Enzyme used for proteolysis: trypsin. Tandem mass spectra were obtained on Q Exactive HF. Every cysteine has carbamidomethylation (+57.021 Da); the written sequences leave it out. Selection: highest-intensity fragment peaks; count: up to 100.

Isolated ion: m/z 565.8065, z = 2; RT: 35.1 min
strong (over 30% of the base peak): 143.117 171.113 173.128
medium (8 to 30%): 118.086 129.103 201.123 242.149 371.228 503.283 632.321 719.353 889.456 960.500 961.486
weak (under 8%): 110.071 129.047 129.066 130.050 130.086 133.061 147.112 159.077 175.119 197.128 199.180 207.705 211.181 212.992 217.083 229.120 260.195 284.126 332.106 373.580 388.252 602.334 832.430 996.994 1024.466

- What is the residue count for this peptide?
  11 amino acid residues.

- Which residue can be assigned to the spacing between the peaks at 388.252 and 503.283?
  The interval measures 115.031 and matches aspartate (D), residue mass 115.027.

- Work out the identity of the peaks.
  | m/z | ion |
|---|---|
| 129.066 | internal-AG |
| 129.103 | y(1)-H2O |
| 130.086 | y(1)-NH3 |
| 143.117 | a(2) |
| 147.112 | y(1) |
| 171.113 | b(2) |
| 173.128 | internal-LS-CO |
| 201.123 | internal-LS |
| 217.083 | internal-SE |
| 242.149 | b(3) |
| 260.195 | y(2) |
| 332.106 | internal-SED |
| 371.228 | y(3)-NH3 |
| 388.252 | y(3) |
| 503.283 | y(4) |
| 632.321 | y(5) |
| 719.353 | y(6) |
| 832.430 | y(7) |
| 889.456 | y(8) |
| 960.500 | y(9) |

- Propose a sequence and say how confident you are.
  AVAGLSEDQLK (near certain)

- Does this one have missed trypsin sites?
  It has none.

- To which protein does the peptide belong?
  Triosephosphate isomerase (tpiA, P68823, Staphylococcus aureus), residues 152 to 162; it is shared, with other genes numbering 3.

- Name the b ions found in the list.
  b2 and b3.